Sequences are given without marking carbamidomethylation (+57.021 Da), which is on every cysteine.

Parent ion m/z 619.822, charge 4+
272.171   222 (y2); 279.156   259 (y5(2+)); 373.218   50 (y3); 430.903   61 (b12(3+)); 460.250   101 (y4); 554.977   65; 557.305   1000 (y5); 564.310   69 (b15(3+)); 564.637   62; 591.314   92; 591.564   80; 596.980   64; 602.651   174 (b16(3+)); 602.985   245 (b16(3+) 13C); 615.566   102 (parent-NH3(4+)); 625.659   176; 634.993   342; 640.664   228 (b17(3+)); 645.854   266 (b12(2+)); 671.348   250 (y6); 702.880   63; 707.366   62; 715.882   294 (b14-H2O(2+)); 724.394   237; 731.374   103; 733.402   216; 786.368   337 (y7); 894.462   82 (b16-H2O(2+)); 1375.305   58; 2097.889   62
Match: RRPGRPGPLSTDGTK(gg)DNPSTPR
Assignment confidence: fairly confident
Mods: a diglycine remnant of ubiquitin on K15
Formula: C101H170N38O35
Theoretical neutral mass: 2475.2691 Da
Intensity explained: 69%
Bond coverage: 7 of 21
Taxon: Mus musculus
Measured neutral mass: 2475.259 Da
Order taken from the database: R1-D12, G13-K15, P21-R22

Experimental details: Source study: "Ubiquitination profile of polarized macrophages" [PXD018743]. Sampled organism(s): Mus musculus. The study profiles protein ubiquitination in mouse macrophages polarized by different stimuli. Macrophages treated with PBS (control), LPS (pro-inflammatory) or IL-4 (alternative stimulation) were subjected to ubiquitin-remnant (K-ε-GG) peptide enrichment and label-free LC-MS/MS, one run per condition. The sample: material: macrophages; treatment: lipopolysaccharide; extract: K-ε-GG ubiquitin remnant peptide enrichment. Proteins were proteolysed with trypsin. The instrument in this experiment was Q Exactive; ions were fragmented by HCD.